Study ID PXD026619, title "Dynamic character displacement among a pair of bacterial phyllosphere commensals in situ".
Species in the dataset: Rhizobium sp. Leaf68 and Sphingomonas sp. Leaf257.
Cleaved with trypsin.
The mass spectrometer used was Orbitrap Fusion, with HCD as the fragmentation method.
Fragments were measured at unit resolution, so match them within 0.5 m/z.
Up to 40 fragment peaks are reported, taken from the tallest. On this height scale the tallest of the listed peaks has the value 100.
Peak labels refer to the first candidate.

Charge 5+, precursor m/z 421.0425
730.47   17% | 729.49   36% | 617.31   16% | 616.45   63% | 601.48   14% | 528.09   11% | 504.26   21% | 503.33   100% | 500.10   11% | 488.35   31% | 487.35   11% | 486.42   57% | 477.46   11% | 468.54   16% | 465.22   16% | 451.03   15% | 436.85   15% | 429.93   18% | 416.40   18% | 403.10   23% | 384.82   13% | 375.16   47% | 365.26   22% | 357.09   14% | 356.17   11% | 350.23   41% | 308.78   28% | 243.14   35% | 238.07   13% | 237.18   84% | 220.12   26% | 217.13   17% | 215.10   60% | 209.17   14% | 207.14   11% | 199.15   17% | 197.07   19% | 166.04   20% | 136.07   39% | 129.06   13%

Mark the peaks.
y3	416.40
y4	503.33
y5	616.45
y5++	308.78
y6	729.49
y6++	365.26
y7++	429.93
b2	237.18
b3	350.23
a2	209.17
immonium Y	136.07
y4 iso1	504.26
y5 iso1	617.31
y6 iso1	730.47

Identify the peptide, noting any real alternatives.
{"VHLTGKEYAMLELLSLRK": "confident, 99%"}

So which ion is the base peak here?
The peak at m/z 503.33 belongs to y4, i.e. the last 4 residues (SLRK), charge 1+.

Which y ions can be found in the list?
y3, y4, y5, y6 and y7.

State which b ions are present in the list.
b2 and b3.